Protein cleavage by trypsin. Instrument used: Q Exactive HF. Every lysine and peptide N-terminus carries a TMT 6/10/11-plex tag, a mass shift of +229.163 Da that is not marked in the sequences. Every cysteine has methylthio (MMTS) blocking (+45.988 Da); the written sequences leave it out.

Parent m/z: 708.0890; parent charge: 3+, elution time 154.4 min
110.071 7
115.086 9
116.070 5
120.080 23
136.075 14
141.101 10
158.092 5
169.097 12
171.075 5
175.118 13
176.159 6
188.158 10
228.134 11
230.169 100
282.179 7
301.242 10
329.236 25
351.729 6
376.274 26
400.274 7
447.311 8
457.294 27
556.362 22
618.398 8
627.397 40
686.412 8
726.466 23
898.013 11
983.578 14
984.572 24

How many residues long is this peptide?
Length: 16 residues.

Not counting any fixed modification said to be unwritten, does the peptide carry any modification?
No, nothing to report.

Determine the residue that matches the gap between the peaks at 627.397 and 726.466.
The spacing of 99.069 matches valine (V), whose residue mass is 99.068.

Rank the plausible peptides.
#1 VAGVAVPALPREDLEK, probability 0.99

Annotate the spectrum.
- internal AGV, 228.134
- intact tag, 230.169
- internal PAL, 282.179
- a1, 301.242
- b1, 329.236
- y1, 376.274
- b2, 400.274
- b3, 457.294
- b4, 556.362
- y3, 618.398
- b5, 627.397
- b12-H2O²⁺, 686.412
- b6, 726.466

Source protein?
ATP-dependent DNA helicase Q1 (Recql, Q6AYJ1, Rattus norvegicus), residues 529 to 544 (not unique: other genes encoding it, 1).

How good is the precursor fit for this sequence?
Referenced to the computed m/z of 708.0927, the error is -5.3 ppm.

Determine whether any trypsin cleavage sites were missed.
Total missed: 1 (after R11).